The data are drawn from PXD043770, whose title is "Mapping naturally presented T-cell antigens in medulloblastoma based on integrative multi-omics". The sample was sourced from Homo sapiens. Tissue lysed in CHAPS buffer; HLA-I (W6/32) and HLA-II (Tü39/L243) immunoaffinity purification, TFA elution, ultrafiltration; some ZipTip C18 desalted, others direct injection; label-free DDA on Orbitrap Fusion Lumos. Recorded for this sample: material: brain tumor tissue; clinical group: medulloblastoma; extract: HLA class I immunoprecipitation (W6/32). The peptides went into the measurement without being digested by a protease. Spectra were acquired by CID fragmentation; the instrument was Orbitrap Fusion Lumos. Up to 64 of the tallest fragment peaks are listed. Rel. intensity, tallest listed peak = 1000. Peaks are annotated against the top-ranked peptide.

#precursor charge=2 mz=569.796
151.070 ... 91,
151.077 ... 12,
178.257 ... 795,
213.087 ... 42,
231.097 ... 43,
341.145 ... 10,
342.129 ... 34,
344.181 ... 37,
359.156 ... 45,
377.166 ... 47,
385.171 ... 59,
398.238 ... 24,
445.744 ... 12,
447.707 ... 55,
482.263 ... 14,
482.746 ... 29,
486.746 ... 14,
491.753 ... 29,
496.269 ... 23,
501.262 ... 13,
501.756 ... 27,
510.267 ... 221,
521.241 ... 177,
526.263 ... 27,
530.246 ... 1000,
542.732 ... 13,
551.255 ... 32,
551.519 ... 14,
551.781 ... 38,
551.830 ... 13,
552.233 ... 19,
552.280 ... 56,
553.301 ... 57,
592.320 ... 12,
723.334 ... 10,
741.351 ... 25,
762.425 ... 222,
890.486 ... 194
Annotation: 377.166 is y3 +QET | 741.351 is y7 | 491.753 is y9++ +LQ | 398.238 is b4 | 592.320 is b6 +GH | 762.425 is b8 +AV | 890.486 is b9 +Q | 445.744 is b9++ | 510.267 is b10++ +E | 231.097 is y2-H2O | 359.156 is y3-H2O | 530.246 is y5-NH3 | 723.334 is y7-H2O | 482.746 is y9-H2O++ | 501.262 is b10-H2O++ | 501.756 is b10-NH3++
Assignment: GVLQGHAVQET (0.99)
Calculated mass: 1137.5778 Da; Share of listed intensity explained: 54%; Backbone bonds with an ion: 6 of 10; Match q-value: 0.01; Organism: Bos taurus; Observed mass: 1137.577 Da